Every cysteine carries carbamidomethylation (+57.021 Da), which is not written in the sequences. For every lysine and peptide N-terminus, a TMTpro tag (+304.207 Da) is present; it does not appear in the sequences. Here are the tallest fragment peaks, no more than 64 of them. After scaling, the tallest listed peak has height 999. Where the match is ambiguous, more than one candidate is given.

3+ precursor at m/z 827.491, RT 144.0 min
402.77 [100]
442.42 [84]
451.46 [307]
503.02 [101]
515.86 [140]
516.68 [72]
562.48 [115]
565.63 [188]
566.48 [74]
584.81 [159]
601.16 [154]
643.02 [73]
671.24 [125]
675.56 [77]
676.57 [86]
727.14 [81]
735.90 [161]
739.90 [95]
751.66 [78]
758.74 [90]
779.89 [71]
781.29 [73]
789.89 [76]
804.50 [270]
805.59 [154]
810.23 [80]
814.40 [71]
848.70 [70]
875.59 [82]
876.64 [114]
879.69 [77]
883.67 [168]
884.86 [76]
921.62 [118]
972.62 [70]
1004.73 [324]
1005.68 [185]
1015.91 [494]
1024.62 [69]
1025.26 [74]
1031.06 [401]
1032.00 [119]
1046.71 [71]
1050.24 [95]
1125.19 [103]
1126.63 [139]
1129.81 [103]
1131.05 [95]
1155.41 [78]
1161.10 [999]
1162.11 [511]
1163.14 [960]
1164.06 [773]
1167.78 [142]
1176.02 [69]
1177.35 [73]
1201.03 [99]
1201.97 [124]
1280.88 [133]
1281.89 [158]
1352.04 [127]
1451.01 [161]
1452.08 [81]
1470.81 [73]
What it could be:
1. QELEAEYLAVFKK, probability 99%
Molecular formula: C97[13C]21H189N19[15N]6O31
Monoisotopic mass: 2479.4508 Da
Intensity explained: 40%
Bond coverage: 12 of 12
Protein's organism: Homo sapiens
Precursor neutral mass: 2479.451 Da
Assignments:
- y2^2, 442.42
- y1, 451.46
- b6^2, 503.02
- b2, 562.48
- y4^2, 565.63
- y5^2, 601.16
- b3, 675.56
- b9^2, 676.57
- b4, 804.50
- b4 iso1, 805.59
- b5, 875.59
- y2, 883.67
- y2 iso1, 884.86
- b6, 1004.73
- b6 iso1, 1005.68
- b12^2, 1015.91
- y12^2, 1024.62
- y3, 1031.06
- y3 iso1, 1032.00
- y4, 1129.81
- b7, 1167.78
- y5, 1201.03
- b8, 1280.88
- b9, 1352.04
- b10, 1451.01
- b10 iso1, 1452.08

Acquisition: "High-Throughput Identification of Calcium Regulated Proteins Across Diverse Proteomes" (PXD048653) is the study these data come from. The sample was taken from Homo sapiens. Digestion enzyme: trypsin. Fragmentation by CID; spectra measured on Orbitrap Eclipse. Fragment tolerance: 0.5 m/z.